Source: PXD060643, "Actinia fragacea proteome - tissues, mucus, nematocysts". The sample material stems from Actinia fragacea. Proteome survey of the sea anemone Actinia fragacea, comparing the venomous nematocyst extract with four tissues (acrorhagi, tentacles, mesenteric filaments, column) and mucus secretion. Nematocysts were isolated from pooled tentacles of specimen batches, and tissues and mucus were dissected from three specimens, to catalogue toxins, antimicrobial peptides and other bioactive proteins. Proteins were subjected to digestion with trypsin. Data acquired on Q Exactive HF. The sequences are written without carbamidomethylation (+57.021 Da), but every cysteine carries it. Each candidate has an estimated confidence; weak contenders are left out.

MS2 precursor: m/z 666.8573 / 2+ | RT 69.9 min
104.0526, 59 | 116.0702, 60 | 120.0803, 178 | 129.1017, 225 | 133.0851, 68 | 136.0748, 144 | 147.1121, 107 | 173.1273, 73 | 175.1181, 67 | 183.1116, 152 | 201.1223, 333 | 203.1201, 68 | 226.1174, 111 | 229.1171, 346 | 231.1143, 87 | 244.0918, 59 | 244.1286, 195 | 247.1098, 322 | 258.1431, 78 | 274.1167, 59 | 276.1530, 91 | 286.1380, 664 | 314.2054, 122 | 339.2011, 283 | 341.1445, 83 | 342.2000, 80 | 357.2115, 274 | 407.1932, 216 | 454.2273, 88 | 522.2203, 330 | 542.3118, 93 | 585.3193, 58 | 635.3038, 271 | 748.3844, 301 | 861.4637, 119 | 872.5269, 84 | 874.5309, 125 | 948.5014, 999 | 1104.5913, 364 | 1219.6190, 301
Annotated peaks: 104.0526: M immonium, 129.1017: y1-H2O+, 147.1121: y1+, 201.1223: a2+, 226.1174: internal-GVS-H2O, 229.1171: b2+, 244.1286: internal-GVS, 258.1431: a3+, 276.1530: y2+, 286.1380: b3+, 314.2054: internal-SLL, 342.2000: internal-LID, 357.2115: internal-GVSL, 407.1932: y3+, 454.2273: b5-H2O+, 522.2203: y4+, 585.3193: b6+, 635.3038: y5+, 748.3844: y6+, 861.4637: y7+, 948.5014: y8+, 1104.5913: y10+, 1219.6190: y11+
Top hit: IDGVSLLIDMEK (prob. 99%)
PTMs: none | Error: -0.5 ppm | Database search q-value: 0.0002 | Protein: Creatine kinase B-type-like (LOC116301274, A0A6P8IH34) | Residues: 386-397 | Specificity: one end was not made by the enzyme | Stretches of unproven order: none